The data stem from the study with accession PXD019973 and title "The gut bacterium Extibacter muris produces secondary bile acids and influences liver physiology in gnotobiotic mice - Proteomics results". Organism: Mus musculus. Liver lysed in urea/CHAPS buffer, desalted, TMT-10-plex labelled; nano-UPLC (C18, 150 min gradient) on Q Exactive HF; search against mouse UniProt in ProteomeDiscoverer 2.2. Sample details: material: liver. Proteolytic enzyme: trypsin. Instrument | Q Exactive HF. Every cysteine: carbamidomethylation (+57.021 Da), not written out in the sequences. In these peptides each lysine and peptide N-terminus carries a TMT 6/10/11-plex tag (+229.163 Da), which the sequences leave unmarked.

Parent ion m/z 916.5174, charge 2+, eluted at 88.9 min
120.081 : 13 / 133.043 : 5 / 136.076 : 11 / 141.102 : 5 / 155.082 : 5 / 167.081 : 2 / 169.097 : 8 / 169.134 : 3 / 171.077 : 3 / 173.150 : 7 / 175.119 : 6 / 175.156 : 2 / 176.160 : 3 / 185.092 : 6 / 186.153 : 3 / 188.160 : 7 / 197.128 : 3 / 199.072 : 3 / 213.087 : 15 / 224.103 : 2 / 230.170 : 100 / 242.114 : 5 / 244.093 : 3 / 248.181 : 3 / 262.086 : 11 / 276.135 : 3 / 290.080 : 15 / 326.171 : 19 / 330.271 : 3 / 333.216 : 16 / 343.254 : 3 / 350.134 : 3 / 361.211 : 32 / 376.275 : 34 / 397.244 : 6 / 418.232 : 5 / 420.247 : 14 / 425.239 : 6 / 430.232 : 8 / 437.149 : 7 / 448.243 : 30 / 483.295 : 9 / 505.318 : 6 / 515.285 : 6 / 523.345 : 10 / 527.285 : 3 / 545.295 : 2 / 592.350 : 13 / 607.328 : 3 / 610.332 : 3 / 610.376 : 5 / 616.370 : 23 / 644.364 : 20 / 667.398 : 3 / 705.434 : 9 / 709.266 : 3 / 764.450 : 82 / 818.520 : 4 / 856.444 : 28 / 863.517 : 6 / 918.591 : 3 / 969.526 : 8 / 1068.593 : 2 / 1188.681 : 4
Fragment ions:
m/z 376.28: y1 +K
m/z 523.35: y2 +F
m/z 610.38: y3 +S
m/z 667.40: y4 +G
m/z 764.45: y5 +P
m/z 863.52: y6 +V
m/z 1188.68: y9 +PDL
m/z 361.21: b1 +M
m/z 448.24: b2 +S
m/z 545.30: b3 +P
m/z 644.36: b4 +V
m/z 856.44: b6 +PD
m/z 969.53: b7 +L
m/z 1068.59: b8 +V
m/z 430.23: b2-H2O
m/z 527.29: b3-H2O
m/z 333.22: a1
m/z 420.25: a2
m/z 616.37: a4
m/z 155.08: PG internal
m/z 167.08: SP-H2O internal
m/z 169.13: PV-CO internal
m/z 185.09: SP internal
m/z 197.13: PV internal
m/z 213.09: PD internal
m/z 224.10: PGS-H2O internal
m/z 242.11: PGS internal
m/z 326.17: PDL internal
m/z 425.24: VPDL internal
m/z 120.08: imm(F)
m/z 230.17: intact tag
Putative peptide: MSPVPDLVPGSFK [strong]
Mods: only the fixed ones
Formula: C79[13C]8H140N16[15N]2O22S
Calculated mass: 1831.0319 Da
Mass error: -6.4 ppm
Matched intensity: 74%
Cleavages seen: 11 of 12
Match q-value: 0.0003
Order not fixed by the main ion series: P5-D6